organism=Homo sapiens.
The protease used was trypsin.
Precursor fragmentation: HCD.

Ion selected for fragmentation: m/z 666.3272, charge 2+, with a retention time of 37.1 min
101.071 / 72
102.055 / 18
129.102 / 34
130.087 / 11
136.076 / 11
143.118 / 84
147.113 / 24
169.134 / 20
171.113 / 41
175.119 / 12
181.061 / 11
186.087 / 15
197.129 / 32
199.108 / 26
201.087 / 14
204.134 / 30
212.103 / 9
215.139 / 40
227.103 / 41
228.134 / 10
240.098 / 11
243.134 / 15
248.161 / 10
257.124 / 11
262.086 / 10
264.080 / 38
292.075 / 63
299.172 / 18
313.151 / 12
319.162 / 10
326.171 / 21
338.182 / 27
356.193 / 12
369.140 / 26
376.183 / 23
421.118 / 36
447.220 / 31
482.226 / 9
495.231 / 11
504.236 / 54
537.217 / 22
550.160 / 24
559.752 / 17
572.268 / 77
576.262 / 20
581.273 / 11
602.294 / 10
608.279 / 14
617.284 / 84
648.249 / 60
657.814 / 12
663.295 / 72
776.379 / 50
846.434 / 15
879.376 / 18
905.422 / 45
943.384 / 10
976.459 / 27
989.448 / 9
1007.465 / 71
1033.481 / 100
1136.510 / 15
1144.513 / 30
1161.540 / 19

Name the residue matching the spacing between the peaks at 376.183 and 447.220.
Peak-to-peak difference 71.037; matches alanine (A), residue mass 71.037.

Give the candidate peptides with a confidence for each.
{"AVQGAELSEAGN(deam)GK": "very strong"}

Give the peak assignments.
- Q immonium, 101.071
- E immonium, 102.055
- y1-H2O, 129.102
- y1-NH3, 130.087
- a2, 143.118
- y1, 147.113
- b2, 171.113
- int(QG), 186.087
- int(AE), 201.087
- y2, 204.134
- int(EL-CO), 215.139
- int(VQ), 228.134
- int(EL), 243.134
- int(QGA), 257.124
- b3, 299.172
- y3, 319.162
- b4-H2O, 338.182
- b4, 356.193
- y4, 376.183
- y5, 447.220
- y12-H2O++, 572.268
- y6, 576.262
- y12++, 581.273
- precursor-NH3++, 657.814
- y7, 663.295
- y8, 776.379
- y9, 905.422
- y10, 976.459
- y11, 1033.481
- y12-NH3, 1144.513
- y12, 1161.540

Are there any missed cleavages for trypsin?
No site was missed.

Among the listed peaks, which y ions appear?
y1, y2, y3, y4, y5, y6, y7, y8, y9, y10, y11 and y12.

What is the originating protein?
Zinc finger ZZ-type and EF-hand domain-containing protein 1 (ZZEF1, O43149), residues 1994 to 2007.

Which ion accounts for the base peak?
m/z 1033.481 is labelled y11, which refers to the last 11 residues (GAELSEAGNGK), charge 1+.